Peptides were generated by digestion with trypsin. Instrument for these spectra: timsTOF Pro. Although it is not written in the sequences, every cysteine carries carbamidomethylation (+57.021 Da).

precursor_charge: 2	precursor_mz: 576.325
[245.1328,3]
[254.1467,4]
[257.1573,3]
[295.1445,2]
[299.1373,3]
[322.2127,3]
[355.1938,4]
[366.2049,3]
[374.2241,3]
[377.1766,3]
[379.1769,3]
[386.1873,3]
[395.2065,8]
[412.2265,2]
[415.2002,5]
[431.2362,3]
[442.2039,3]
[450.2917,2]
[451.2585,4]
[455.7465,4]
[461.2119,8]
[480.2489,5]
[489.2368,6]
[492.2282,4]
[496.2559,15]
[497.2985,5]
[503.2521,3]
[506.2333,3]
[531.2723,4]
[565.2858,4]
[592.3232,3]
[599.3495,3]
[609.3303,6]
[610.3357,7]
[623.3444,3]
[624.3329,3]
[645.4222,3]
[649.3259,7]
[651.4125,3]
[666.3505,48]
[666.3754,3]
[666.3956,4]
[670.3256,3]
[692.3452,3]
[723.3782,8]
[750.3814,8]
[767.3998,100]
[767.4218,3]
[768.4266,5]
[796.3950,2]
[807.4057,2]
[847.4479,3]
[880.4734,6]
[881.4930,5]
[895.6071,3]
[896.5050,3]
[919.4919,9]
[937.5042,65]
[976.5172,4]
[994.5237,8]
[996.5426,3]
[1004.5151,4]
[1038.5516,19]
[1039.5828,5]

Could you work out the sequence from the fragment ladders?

A neutral mass of 1150.635 Da follows from the precursor at m/z 576.325 with charge 2+.

Reading the y ions from the C-terminus, with water plus a proton (19.018) as the start:
y? 395.2065: +376.1887 = a stretch of undetermined residues
y? 496.2559: +101.0494 = T
y? 609.3303: +113.0744 = L/I
y? 666.3505: +57.0202 = G
y? 767.3998: +101.0493 = T
y? 880.4734: +113.0736 = L/I
y? 937.5042: +57.0308 = G
y? 1038.5516: +101.0474 = T
From the final y ion to the whole peptide (MH+): 113.09 = L/I

Sequence with mass gaps: LTGLTGLT<gap 376.1887>. Mass does not tell L from I, so L stands for either.

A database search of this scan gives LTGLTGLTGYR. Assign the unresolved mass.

GYR accounts for the 376.1887 gap (calc. 376.186).
Total: 1150.635 Da calculated, 1150.635 Da from the precursor.

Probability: 0.99
Ions assigned: b3-H2O at 254.1467, y3 at 395.2065, y4 at 496.2559, y5 at 609.3303, y6-NH3 at 649.3259, y6 at 666.3505, y7-NH3 at 750.3814, y7 at 767.3998, y8 at 880.4734, y9-H2O at 919.4919, y9 at 937.5042, y10 at 1038.5516